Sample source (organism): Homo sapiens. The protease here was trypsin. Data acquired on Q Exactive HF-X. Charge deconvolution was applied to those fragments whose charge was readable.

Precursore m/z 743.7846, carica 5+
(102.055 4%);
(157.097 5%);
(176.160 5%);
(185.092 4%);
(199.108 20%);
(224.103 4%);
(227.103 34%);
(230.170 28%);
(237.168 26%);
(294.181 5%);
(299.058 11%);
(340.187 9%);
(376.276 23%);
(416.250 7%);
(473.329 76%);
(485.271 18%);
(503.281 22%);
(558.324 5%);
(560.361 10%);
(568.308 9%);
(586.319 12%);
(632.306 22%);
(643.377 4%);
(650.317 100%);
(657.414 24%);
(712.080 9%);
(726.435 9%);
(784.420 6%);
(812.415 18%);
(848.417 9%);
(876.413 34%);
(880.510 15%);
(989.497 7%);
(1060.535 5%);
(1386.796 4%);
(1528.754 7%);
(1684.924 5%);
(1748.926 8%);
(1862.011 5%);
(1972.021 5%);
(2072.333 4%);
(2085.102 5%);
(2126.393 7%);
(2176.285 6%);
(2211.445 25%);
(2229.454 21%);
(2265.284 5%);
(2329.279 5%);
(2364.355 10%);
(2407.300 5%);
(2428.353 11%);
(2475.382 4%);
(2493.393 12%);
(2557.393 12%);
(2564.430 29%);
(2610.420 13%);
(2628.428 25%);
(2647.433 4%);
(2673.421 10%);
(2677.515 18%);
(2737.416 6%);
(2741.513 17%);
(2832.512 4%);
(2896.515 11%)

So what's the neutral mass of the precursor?
The neutral mass is 3713.887 Da, from (m/z − 1.00728) × 5.

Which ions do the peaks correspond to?
376.28 -> y(1), 473.33 -> y(2), 237.17 -> y(2)^2, 560.36 -> y(3), 657.41 -> y(4), 416.25 -> b(1), 503.28 -> b(2), 650.32 -> b(3), 876.41 -> b(5), 989.50 -> b(6), 1060.54 -> b(7), 2737.42 -> b(17), 726.44 -> y(5)-H3PO4, 880.51 -> y(7)-H3PO4, 2329.28 -> y(15)-H3PO4, 2428.35 -> y(16)-H3PO4, 2557.39 -> y(17)-H3PO4, 2628.43 -> y(18)-H3PO4, 2741.51 -> y(19)-H3PO4, 485.27 -> b(2)-H2O, 586.32 -> b(3)-CH4SO, 632.31 -> b(3)-H2O, 812.42 -> b(5)-CH4SO, 2673.42 -> b(17)-CH4SO, 848.42 -> a(5), 157.10 -> internal PS-CO, 185.09 -> internal PS, 199.11 -> internal PE-CO, 227.10 -> internal PE, 340.19 -> internal PEL, 102.06 -> imm(E), 230.17 -> tag ion

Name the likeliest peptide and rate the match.
[TMT6plex]-WSM[Oxidation]PELAEVEENK[TMT6plex]K[TMT6plex]M[Oxidation]SQPGS[Phospho]PSPK[TMT6plex] [very high, 98%]

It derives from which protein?
Chromodomain-helicase-DNA-binding protein 4 (CHD4, Q14839), residues 1516 to 1539.

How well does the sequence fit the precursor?
Calculated m/z: 743.7844; error: +0.2 ppm.

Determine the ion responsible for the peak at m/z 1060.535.
m/z 1060.535: b(7), the first 7 residues (WSMPELA), charge 1+.

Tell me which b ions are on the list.
b1, b2, b3, b5, b6, b7 and b17.